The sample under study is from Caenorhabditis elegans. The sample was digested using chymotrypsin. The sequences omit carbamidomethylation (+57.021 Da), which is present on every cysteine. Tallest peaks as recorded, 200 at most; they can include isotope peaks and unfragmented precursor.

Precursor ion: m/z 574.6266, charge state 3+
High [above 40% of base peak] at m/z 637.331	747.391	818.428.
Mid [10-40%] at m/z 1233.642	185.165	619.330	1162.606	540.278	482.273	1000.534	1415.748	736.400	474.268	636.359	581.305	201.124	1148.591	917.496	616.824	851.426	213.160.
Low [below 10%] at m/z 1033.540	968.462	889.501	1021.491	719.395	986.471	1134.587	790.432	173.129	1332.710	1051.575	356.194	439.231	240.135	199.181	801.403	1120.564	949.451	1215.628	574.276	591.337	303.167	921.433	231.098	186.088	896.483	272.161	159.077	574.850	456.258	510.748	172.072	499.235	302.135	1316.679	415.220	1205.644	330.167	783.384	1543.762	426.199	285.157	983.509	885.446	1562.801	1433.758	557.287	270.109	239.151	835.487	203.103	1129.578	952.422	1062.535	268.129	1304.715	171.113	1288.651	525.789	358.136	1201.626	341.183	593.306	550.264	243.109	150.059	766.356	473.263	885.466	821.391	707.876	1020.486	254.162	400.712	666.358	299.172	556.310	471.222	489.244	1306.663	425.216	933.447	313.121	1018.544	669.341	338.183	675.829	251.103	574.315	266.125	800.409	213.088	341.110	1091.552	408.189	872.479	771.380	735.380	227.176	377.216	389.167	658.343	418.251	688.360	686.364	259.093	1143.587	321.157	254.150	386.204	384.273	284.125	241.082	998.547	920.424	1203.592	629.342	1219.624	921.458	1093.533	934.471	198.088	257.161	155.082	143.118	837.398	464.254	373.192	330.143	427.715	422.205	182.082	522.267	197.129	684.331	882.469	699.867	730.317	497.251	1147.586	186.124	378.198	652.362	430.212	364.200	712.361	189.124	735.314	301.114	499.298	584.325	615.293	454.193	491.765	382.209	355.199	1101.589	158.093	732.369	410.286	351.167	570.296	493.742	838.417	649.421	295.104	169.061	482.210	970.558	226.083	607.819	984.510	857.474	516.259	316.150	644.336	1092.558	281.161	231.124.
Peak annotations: y5 = 637.331 | y4 = 540.278 | y6 = 736.400 | y7 = 851.426 | b9-H2O = 968.462 | b9 = 986.471 | internal LGNA = 356.194 | y3 = 439.231 | b2-NH3 = 240.135 | internal PTTR = 456.258 | b4-NH3 = 499.235 | b7-NH3 = 783.384 | internal LGN = 285.157 | b2-H2O = 239.151 | internal GNAD = 358.136 | internal GNA = 243.109 | b7^2+ = 400.712 | internal QLG = 299.172 | y13^3+ = 489.244 | b6-NH3 = 669.341 | y2 = 338.183 | b7 = 800.409 | b6 = 686.364 | y2-NH3 = 321.157 | b5 = 629.342 | y10 = 1093.533 | b2 = 257.161 | internal MQL = 373.192 | b8-NH3^2+ = 427.715 | y3-NH3 = 422.205 | y1 = 182.082 | y4-H2O = 522.267 | b13-NH3^2+ = 684.331 | internal MQLG = 430.212 | internal NAD = 301.114 | b9^2+ = 493.742 | b4 = 516.259
Putative IDs:
1. QKMQLGNADVPTTRY, 90%
PTMs: none
Molecular formula: C73H120N22O24S
Calculated monoisotopic mass: 1720.8567 Da
Error: +0.8 ppm
Matched intensity: 24%
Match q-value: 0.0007
Protein match: Complex I-B14.7 (nduf-11, Q17512)
Species: Caenorhabditis elegans
Observed mass: 1720.858 Da
Residues whose order the peaks leave open: Q1-K2, M3-Q4